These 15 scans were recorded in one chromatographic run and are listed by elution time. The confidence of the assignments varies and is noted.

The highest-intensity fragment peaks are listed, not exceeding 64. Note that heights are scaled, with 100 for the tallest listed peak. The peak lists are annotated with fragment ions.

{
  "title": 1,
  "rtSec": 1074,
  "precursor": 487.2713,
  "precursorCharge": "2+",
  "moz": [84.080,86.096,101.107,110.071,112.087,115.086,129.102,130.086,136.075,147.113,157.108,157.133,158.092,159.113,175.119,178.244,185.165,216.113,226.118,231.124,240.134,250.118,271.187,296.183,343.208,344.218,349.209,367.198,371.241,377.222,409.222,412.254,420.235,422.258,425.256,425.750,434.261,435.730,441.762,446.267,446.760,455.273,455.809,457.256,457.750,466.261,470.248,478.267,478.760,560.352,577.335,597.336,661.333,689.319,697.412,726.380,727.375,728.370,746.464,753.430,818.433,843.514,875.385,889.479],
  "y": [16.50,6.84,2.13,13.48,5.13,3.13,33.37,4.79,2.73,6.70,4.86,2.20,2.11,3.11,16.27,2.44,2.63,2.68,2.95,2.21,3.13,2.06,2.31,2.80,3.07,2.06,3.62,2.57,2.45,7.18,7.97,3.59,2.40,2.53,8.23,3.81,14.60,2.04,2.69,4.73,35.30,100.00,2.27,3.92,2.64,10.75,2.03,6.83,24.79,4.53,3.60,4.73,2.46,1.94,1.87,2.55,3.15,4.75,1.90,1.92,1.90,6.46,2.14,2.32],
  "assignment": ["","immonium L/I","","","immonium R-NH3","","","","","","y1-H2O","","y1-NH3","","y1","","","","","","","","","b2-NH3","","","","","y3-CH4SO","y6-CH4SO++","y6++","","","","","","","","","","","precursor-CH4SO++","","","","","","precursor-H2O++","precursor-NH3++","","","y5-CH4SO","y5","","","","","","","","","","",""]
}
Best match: RRPEM(+15.99)LR 0.95

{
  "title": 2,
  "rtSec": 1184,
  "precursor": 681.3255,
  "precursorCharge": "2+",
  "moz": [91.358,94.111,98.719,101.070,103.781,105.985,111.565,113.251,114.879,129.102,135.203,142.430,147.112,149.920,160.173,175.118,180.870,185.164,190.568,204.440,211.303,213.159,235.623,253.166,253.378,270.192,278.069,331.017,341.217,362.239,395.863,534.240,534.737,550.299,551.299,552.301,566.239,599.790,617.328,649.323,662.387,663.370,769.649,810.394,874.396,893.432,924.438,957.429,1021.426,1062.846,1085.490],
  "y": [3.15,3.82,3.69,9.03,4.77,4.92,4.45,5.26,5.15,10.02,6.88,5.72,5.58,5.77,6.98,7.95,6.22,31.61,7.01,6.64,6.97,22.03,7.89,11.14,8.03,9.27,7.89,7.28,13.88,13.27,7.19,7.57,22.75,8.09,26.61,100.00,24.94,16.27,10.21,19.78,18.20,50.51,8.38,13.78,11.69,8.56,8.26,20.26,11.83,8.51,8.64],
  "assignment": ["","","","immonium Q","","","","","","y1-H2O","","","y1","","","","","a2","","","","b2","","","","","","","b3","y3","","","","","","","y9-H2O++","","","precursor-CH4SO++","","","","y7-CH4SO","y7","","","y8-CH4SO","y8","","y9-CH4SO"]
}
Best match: VLQM(+15.99)SM(+15.99)YDSKK 0.99

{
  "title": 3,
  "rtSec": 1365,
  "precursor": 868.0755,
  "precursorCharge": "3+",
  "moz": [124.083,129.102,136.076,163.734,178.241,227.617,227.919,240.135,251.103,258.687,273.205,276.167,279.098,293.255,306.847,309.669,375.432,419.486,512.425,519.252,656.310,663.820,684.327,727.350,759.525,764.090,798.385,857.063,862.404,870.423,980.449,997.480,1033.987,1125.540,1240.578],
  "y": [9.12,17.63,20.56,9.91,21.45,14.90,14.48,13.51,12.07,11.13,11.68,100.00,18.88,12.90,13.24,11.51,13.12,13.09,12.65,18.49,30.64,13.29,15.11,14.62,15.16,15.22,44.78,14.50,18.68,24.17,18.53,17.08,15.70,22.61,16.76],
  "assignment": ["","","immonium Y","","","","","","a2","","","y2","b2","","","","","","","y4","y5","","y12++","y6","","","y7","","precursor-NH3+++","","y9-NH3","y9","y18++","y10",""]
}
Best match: YDEKKDDLIDQNQQAAAHQDTR 0.90

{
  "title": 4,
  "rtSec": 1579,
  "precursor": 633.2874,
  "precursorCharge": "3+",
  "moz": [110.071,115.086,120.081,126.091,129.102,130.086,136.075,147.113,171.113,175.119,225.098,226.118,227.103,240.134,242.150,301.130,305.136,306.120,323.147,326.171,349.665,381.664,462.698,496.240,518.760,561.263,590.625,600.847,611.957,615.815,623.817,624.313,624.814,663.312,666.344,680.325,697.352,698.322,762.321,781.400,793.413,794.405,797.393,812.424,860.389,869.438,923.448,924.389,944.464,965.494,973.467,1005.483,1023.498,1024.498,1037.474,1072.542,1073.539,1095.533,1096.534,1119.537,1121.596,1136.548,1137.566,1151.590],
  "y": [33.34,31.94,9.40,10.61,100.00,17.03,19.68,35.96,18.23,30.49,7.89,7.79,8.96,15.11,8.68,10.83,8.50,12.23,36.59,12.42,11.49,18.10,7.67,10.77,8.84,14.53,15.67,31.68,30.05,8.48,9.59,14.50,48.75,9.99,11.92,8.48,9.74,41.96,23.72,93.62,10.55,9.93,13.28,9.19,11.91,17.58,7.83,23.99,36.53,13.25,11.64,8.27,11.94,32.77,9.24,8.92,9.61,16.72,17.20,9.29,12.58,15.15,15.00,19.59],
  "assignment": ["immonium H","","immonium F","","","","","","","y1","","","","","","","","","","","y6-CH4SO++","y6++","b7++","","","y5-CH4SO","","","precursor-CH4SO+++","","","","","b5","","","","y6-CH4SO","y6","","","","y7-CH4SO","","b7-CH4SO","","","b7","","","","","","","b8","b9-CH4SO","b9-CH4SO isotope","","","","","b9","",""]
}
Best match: TREEFM(+15.99)NLVHSDTM(+15.99)R 0.90

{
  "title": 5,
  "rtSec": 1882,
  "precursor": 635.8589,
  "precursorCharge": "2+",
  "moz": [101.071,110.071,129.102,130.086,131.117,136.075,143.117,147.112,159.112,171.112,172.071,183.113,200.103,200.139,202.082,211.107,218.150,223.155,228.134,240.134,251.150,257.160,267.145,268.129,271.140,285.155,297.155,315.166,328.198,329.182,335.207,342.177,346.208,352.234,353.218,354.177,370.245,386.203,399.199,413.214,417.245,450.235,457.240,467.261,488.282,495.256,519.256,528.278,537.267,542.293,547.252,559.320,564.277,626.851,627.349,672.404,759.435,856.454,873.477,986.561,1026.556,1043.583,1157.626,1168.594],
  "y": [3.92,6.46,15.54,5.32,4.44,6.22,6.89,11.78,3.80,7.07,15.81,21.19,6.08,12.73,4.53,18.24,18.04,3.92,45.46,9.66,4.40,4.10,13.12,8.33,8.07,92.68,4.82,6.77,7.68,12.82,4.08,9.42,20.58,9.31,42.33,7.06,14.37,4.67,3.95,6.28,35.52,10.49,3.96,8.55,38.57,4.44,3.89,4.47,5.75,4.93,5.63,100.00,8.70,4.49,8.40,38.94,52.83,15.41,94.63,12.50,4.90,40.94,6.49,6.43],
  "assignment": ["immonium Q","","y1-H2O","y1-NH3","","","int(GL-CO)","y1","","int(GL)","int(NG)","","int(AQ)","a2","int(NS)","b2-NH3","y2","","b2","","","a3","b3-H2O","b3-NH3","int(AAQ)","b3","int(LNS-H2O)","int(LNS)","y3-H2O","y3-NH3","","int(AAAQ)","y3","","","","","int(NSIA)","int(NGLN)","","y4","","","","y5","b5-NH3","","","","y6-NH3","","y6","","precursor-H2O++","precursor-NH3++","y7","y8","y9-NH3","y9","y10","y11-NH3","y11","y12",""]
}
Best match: LNGLNSIAAAQAK 0.99

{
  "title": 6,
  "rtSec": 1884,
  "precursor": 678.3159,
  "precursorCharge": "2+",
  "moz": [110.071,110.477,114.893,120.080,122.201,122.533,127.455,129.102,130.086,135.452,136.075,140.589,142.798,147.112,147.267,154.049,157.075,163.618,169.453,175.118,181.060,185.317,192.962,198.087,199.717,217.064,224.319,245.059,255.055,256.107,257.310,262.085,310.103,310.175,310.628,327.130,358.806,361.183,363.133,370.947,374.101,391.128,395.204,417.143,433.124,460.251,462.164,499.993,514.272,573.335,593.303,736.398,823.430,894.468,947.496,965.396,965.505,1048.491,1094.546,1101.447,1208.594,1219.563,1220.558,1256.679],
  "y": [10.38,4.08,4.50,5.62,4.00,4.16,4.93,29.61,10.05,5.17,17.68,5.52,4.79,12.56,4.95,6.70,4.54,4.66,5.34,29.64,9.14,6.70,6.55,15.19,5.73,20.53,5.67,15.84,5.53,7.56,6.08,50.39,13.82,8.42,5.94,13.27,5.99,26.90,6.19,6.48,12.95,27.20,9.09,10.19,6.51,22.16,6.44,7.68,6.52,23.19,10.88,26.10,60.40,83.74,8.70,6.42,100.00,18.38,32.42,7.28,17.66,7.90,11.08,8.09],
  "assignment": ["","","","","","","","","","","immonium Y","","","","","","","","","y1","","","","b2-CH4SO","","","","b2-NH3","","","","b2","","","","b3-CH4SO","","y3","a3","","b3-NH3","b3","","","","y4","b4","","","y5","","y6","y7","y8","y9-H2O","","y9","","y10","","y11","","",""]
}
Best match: M(+15.99)NEAASYLVGER 0.99

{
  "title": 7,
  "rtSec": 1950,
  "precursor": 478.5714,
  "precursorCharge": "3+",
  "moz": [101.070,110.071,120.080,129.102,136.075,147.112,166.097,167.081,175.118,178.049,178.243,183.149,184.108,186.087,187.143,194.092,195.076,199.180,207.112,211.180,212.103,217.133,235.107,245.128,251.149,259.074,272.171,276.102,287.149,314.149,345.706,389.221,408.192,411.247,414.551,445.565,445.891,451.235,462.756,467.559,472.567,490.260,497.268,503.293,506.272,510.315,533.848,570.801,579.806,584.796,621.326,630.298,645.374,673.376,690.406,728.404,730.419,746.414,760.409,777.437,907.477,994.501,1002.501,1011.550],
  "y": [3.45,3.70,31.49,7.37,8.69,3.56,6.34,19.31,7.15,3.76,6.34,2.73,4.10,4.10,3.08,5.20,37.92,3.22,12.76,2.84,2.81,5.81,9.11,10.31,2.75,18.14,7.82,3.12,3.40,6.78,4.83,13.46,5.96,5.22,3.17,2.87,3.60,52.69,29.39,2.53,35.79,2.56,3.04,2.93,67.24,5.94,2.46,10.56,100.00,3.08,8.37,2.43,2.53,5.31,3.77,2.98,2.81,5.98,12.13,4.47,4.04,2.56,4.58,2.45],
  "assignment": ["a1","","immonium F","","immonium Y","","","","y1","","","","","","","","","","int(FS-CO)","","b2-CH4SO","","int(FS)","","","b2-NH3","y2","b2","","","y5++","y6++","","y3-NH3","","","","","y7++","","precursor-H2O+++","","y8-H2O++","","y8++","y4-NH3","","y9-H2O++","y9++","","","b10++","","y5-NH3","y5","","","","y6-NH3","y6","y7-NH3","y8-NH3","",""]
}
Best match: QM(+15.99)FSFSYVRPR 0.99

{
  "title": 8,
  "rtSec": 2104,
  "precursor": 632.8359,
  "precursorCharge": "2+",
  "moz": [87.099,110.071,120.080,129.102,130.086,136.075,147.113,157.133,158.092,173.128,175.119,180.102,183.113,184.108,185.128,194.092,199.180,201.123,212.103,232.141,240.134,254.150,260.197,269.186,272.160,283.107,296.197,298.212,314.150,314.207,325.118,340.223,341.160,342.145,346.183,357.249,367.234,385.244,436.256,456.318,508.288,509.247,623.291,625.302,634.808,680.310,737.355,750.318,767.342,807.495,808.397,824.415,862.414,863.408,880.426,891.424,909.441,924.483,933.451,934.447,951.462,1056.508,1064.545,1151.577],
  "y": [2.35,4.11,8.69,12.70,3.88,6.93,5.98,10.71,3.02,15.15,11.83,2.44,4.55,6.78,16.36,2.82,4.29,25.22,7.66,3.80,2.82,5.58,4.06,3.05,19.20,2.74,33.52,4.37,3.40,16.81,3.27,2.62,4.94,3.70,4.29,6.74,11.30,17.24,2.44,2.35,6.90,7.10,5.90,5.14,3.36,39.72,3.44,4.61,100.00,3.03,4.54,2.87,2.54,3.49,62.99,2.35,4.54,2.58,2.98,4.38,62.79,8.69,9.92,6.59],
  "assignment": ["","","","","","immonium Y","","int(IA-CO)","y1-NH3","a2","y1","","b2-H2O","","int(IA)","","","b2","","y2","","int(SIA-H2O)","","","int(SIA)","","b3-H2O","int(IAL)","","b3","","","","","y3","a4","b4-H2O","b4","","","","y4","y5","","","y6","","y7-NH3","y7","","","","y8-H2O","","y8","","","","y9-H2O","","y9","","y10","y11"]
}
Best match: LSIALSGNYNGR 0.99

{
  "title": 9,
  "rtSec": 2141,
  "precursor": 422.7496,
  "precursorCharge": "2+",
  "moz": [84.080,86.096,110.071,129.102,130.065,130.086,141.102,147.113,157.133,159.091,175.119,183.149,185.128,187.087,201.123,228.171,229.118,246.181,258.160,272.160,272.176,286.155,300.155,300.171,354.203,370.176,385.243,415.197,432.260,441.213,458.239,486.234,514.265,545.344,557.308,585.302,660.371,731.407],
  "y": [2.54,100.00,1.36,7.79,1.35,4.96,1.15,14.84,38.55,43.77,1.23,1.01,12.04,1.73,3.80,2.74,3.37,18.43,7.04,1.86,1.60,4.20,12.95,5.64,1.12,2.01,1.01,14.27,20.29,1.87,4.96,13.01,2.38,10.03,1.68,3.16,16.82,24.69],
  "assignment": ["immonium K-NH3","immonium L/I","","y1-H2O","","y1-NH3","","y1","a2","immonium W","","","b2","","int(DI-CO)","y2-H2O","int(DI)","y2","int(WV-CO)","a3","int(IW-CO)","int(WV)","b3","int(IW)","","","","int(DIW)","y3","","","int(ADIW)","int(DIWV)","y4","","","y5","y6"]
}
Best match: LADIWVK 0.99

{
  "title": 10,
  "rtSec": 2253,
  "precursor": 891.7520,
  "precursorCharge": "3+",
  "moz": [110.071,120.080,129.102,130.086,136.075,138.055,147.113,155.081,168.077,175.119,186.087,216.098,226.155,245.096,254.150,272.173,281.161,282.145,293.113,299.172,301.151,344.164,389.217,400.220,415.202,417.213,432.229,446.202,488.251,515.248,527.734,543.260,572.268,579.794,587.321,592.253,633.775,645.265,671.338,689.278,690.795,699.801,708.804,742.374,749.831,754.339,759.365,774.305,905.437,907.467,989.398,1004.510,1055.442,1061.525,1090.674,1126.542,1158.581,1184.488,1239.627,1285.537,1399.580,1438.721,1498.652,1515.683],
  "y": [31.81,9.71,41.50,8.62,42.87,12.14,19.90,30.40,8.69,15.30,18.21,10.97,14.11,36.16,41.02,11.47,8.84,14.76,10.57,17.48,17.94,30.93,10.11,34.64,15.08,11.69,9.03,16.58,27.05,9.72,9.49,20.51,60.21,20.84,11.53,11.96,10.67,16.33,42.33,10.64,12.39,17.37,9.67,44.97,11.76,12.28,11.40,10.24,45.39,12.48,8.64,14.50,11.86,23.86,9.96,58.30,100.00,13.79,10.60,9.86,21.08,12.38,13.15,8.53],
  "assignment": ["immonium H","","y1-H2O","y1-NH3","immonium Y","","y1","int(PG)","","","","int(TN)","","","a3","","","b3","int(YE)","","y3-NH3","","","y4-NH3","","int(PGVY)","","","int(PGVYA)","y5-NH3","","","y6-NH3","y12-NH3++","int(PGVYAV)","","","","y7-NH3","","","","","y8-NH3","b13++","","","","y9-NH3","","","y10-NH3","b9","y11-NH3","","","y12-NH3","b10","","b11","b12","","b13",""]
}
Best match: (-17.03)-QGIETNEHYETNVPGVYAVGDVNGK 0.90

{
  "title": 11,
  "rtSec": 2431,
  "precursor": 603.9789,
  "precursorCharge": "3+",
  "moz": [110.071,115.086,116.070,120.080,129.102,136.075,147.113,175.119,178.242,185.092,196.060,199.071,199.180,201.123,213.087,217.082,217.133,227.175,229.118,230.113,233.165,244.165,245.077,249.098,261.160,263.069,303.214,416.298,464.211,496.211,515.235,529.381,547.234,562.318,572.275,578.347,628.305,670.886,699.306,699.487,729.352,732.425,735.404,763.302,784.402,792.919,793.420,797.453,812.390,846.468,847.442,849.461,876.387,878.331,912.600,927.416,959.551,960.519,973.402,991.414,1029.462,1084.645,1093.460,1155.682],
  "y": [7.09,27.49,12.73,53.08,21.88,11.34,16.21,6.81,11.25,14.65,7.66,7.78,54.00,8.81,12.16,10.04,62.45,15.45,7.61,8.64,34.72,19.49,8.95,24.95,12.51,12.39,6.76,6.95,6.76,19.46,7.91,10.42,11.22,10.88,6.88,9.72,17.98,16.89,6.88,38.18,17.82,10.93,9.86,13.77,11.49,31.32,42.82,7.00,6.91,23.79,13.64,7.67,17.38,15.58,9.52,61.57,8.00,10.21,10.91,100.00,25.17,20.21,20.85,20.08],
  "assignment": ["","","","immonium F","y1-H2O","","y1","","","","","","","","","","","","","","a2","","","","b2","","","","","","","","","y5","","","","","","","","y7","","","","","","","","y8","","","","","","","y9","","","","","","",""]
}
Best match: FLEWM(+15.99)QINGLDATKK 0.90

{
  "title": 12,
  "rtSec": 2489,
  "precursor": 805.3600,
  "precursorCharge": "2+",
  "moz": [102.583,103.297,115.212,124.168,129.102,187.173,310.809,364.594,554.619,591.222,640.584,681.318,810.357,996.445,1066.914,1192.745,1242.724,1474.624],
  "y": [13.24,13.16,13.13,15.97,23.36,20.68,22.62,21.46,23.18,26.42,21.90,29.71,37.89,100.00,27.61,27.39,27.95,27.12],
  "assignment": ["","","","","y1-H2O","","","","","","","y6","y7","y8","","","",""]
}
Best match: GDNDLVWEGDNFTK 0.60 or other 0.40

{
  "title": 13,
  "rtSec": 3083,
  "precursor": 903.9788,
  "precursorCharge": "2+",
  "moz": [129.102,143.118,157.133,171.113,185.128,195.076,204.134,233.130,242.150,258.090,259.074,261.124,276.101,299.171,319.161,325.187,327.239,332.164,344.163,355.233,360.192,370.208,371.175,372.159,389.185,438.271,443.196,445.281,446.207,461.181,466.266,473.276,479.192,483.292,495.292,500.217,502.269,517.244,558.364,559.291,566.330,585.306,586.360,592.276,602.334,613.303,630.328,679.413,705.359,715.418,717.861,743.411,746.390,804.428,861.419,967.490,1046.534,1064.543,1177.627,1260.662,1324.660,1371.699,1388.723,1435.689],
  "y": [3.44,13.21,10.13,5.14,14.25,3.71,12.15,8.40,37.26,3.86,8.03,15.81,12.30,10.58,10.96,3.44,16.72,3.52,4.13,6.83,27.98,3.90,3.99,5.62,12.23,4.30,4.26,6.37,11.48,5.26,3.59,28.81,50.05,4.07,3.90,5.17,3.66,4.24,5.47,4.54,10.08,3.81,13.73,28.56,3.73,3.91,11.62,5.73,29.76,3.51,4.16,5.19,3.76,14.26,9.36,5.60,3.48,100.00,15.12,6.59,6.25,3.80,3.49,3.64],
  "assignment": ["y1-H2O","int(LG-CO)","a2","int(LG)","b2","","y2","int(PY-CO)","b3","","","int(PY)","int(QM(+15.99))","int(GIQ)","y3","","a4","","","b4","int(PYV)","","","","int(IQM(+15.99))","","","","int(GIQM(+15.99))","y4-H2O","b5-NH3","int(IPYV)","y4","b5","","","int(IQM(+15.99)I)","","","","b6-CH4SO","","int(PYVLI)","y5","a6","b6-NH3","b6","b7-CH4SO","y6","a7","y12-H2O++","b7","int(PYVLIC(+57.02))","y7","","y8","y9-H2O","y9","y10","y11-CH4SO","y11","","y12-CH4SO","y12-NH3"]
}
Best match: ALGIQM(+15.99)IPYVLIC(+57.02)DGK 0.99

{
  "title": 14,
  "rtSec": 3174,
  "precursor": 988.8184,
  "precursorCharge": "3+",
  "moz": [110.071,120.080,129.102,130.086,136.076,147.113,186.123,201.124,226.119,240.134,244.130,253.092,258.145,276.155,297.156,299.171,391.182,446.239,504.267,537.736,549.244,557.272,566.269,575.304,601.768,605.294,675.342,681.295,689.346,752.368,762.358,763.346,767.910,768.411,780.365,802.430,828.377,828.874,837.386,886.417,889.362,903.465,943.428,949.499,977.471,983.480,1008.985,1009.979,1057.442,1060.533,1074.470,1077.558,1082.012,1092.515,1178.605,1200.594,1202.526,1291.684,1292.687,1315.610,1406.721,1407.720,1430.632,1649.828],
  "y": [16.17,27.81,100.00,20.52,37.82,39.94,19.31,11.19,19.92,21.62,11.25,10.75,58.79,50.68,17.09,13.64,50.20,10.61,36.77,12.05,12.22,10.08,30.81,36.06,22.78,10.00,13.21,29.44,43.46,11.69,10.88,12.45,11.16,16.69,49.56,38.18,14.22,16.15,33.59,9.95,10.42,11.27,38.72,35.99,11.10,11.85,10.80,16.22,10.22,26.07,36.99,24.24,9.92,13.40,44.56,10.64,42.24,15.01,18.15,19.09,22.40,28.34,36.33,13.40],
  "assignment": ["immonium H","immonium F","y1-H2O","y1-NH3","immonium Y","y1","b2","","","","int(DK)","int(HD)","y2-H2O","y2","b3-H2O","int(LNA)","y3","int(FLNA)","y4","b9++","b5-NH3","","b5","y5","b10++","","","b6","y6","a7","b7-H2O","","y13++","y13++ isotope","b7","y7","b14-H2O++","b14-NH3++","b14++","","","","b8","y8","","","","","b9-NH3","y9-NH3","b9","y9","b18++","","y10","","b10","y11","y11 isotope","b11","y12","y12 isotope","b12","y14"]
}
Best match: GKENHDVYMQLDKDLTQFLNALDEK 0.99

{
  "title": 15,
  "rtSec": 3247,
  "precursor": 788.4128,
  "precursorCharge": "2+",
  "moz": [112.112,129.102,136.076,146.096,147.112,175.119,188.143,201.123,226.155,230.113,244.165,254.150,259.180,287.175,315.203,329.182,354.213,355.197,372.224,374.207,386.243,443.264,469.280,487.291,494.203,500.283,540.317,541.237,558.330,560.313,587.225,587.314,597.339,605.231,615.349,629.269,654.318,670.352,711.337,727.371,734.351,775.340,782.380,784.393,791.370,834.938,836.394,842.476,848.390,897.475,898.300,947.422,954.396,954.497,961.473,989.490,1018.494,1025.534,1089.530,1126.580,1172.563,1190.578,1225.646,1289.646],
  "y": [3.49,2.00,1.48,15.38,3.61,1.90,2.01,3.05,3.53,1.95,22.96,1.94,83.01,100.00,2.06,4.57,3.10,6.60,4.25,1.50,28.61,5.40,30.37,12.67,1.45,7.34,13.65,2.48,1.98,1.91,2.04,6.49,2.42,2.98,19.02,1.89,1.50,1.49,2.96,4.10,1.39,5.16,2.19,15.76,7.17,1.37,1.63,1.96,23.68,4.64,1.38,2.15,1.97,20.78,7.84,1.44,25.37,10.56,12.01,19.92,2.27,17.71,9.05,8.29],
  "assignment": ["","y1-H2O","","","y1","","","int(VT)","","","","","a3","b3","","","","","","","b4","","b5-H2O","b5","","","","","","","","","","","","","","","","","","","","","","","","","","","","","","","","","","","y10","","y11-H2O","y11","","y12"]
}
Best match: KASVTDSEINEAAIK 0.75 or other 0.25

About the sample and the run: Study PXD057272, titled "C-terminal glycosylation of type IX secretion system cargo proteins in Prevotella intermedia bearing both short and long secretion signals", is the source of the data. The sample originates from Prevotella intermedia ATCC 25611 = DSM 20706. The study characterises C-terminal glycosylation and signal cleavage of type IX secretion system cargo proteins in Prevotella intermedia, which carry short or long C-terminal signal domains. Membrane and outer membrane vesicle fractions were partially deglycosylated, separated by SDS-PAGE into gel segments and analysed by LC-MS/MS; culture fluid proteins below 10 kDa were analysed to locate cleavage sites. Conditions of this sample: strain: ATCC 25611; medium: brain-heart infusion and tryptic soy broth with hemin, vitamin K and cysteine; time: 24 h growth. Proteolysis was carried out with trypsin. Run on Orbitrap Fusion Lumos.